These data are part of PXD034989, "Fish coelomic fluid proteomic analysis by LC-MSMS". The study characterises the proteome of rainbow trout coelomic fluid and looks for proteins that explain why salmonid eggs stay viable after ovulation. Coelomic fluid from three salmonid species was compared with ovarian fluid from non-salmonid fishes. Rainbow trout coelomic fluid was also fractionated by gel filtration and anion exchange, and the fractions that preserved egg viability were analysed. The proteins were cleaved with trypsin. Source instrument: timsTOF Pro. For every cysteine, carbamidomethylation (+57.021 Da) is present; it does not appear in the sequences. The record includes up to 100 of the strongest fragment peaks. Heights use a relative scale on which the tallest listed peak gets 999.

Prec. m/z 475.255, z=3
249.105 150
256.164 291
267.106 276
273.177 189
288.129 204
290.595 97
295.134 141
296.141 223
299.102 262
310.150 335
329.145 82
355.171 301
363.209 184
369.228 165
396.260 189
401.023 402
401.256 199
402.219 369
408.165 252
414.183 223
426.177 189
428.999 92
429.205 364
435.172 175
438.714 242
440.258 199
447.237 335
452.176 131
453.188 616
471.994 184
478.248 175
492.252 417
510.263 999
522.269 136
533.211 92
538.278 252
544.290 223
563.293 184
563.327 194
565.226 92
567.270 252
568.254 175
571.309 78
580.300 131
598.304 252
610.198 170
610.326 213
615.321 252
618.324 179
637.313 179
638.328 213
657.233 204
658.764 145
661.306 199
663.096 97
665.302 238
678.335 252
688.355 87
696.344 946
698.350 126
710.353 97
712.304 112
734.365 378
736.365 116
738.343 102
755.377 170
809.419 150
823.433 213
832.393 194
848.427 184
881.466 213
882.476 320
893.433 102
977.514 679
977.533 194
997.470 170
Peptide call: FLWPAIWEHPK
Certainty: confident, 99%
Modified residues: none
Chemical formula: C73H98N16O14
Calculated mass: 1422.7448 Da
Share of listed intensity explained: 30%
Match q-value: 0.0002
Observed mass: 1422.743 Da
Identified fragments:
* 363.209 = y_3-H2O+
* 435.172 = int. WEH-H2O
* 447.237 = b_3+
* 453.188 = int. WEH
* 492.252 = y_4-H2O+
* 510.263 = y_4+
* 544.290 = b_4+
* 615.321 = b_5+
* 678.335 = y_5-H2O+
* 696.344 = y_5+
* 809.419 = y_6+
* 977.514 = y_8+